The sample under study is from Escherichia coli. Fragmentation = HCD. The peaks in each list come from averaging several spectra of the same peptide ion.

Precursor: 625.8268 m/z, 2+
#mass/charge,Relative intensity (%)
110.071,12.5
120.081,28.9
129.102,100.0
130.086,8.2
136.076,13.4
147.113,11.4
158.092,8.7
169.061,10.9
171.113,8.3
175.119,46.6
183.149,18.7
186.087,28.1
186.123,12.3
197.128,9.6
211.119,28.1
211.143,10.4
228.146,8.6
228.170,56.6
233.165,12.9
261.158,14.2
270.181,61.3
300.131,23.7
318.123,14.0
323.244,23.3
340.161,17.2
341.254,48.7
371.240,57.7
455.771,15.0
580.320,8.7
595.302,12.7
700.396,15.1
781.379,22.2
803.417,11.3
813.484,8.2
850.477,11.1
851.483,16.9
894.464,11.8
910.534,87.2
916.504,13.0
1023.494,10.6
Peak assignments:
175.119: y1
595.302: y4
781.379: y5
894.464: y6
228.146: b2
803.417: b6
916.504: b7
158.092: y1-NH3
318.123: y2-NH3
211.119: b2-NH3
340.161: b3-NH3
120.081: immonium F
Candidate peptides: {"AREIWFLC[Carbamidomethyl]R": "99%"}
Protein: 1,4-dihydroxy-2-naphthoyl-CoA synthase (menB, P0ABU0)
Residues: 180-188
Organism: Escherichia coli
Order not shown by the fragments: A1-R2